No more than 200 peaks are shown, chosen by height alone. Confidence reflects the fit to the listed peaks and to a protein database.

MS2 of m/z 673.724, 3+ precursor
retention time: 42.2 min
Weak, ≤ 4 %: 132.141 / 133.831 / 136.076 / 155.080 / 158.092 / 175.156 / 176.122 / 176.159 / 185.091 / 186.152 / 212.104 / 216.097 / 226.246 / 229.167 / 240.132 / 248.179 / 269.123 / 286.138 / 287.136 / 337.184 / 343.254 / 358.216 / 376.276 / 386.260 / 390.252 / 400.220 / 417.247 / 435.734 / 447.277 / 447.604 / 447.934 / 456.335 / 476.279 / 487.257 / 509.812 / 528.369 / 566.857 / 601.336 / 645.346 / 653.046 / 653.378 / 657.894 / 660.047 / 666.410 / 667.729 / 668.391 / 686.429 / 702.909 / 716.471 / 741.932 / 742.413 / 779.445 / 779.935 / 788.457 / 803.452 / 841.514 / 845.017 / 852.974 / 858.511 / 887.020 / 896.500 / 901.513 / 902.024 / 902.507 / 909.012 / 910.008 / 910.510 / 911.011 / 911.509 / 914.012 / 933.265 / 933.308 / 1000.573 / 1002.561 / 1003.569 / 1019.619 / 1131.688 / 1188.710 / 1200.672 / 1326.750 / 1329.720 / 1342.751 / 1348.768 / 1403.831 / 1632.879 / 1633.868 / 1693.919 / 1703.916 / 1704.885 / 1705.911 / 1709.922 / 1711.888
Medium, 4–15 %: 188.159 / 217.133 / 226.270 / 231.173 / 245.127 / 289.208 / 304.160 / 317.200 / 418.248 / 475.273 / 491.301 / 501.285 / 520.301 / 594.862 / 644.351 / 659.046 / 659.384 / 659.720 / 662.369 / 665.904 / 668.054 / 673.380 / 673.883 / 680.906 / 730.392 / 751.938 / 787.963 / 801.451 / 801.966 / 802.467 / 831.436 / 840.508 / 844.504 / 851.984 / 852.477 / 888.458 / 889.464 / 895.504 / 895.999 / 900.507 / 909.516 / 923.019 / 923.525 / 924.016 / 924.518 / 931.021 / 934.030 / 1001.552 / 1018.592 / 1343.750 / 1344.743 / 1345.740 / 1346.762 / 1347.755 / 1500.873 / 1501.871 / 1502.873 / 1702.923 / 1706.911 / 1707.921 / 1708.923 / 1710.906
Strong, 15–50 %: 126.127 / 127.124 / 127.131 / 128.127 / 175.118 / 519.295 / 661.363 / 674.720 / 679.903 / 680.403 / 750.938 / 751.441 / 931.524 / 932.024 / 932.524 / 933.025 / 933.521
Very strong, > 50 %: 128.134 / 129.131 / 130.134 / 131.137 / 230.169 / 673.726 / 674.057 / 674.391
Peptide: (+229.16)-STTPGGTGIK(+229.16)PFLER
Confidence: almost certain
Next best: -
Molecular formula: C85[13C]8H153N21[15N]2O26 | Monoisotopic mass: 2018.1566 Da | Intensity explained: 69% | Bond coverage: 12 of 14 | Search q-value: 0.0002 | From protein: Anillin (ANLN, Q9NQW6)
Fragment annotation:
175.118: y1
304.160: y2
417.247: y3
661.363: y5
509.812: y6²⁺
1131.688: y7
1188.710: y8
594.862: y8²⁺
1403.831: y11
1500.873: y12
750.938: y12²⁺
801.451: y13²⁺
851.984: y14²⁺
317.200: b1
418.248: b2
519.295: b3
730.392: b6
831.436: b7
888.458: b8
1001.552: b9
679.903: b10²⁺
801.966: b12²⁺
858.511: b13²⁺
923.019: b14²⁺
158.092: y1-NH3
287.136: y2-NH3
400.220: y3-NH3
741.932: y12-H2O²⁺
742.413: y12-NH3²⁺
501.285: b3-H2O
914.012: b14-H2O²⁺
289.208: a1
390.252: a2
491.301: a3
667.729: parent-H2O³⁺
668.054: parent-NH3³⁺
673.726: parent³⁺
155.080: internal PG
212.104: internal PGG
216.097: internal GGT
217.133: internal PF-CO
245.127: internal PF
487.257: internal PFLE
528.369: internal GIK(+229.16)
230.169: intact tag
126.127: reporter ion
127.124: reporter ion
127.131: reporter ion
128.127: reporter ion
128.134: reporter ion
129.131: reporter ion
130.134: reporter ion
131.137: reporter ion
132.141: reporter ion isotope
176.122: y1 isotope
231.173: intact tag isotope
520.301: b3 isotope
662.369: y5 isotope
668.391: parent-NH3³⁺ isotope
674.057: parent³⁺ isotope
674.391: parent³⁺ 2nd isotope
674.720: parent³⁺ 3rd isotope
680.403: b10²⁺ isotope
680.906: b10²⁺ 2nd isotope
751.441: y12²⁺ isotope
751.938: y12²⁺ 2nd isotope
802.467: b12²⁺ isotope
889.464: b8 isotope
923.525: b14²⁺ isotope
1002.561: b9 isotope
1003.569: b9 2nd isotope
1501.871: y12 isotope
1502.873: y12 2nd isotope

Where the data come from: The sample under study is from Homo sapiens. Conditions of this sample: strain: SaOS-2; material: osteosarcoma cells; tmt mix: MST4 overexpression and empty vector control, three replicates each. Proteins were subjected to digestion with trypsin. The instrument in this experiment was Orbitrap Fusion; ions were fragmented by HCD.